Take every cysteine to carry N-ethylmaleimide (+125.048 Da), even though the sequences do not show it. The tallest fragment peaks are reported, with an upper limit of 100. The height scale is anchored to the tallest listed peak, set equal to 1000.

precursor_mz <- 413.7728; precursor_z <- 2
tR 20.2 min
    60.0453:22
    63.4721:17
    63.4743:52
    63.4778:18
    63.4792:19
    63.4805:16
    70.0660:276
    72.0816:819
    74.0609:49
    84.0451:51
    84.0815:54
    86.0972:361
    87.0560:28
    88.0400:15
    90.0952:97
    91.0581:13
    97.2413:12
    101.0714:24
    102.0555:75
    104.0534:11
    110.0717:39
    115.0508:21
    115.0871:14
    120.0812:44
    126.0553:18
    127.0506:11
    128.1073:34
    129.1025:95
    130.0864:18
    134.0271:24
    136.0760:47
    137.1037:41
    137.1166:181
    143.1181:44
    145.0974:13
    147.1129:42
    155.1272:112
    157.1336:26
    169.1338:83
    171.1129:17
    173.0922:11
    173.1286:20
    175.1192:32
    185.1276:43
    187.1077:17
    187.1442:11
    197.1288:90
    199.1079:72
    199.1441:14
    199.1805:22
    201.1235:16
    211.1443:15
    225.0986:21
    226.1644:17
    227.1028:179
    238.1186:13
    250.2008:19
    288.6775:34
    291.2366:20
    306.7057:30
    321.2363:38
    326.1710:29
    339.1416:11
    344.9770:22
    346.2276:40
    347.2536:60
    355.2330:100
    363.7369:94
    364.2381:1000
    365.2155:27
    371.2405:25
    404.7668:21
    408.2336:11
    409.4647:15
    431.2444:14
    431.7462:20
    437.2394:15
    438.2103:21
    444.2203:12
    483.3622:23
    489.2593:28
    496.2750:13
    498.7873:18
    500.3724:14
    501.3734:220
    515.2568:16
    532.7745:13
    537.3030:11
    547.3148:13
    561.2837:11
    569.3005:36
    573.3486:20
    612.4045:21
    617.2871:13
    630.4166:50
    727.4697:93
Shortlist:
#1 VPEPLK[Label:13C(6)15N(2)]K[Label:13C(6)15N(2)]	fairly confident, 95%
Modifications: a heavy SILAC label on K6 and a heavy SILAC label on K7
Calculated monoisotopic mass: 825.5295 Da
Protein: serine--tRNA ligase (SerRS, Q9VQL1)
Protein positions: 453-459
Labelled peaks:
* 155.1272 = y1
* 291.2366 = y2
* 501.3734 = y4
* 630.4166 = y5
* 727.4697 = y6
* 364.2381 = y6 2+
* 197.1288 = b2
* 326.1710 = b3
* 137.1166 = y1-H2O
* 483.3622 = y4-H2O
* 612.4045 = y5-H2O
* 306.7057 = y5-H2O 2+
* 355.2330 = y6-H2O 2+
* 169.1338 = a2
* 404.7668 = precursor-H2O 2+
* 199.1079 = int. PE-CO
* 211.1443 = int. PL
* 227.1028 = int. PE
* 250.2008 = int. LK[Label:13C(6)15N(2)]
* 347.2536 = int. PLK[Label:13C(6)15N(2)]
* 437.2394 = int. PEPL
* 573.3486 = int. PEPLK[Label:13C(6)15N(2)]
* 70.0660 = Imm-P
* 72.0816 = Imm-V
* 84.0451 = Imm-E-H2O
* 86.0972 = Imm-L/I
* 102.0555 = Imm-E

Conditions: Origin (species): Drosophila melanogaster. Sample conditions: strain: S2R+; material: cells; silac mix: Hakai knockdown (heavy) vs lacZ control knockdown (light), forward. The protease here was trypsin. Mass spectrometer Q Exactive Plus, fragmentation HCD.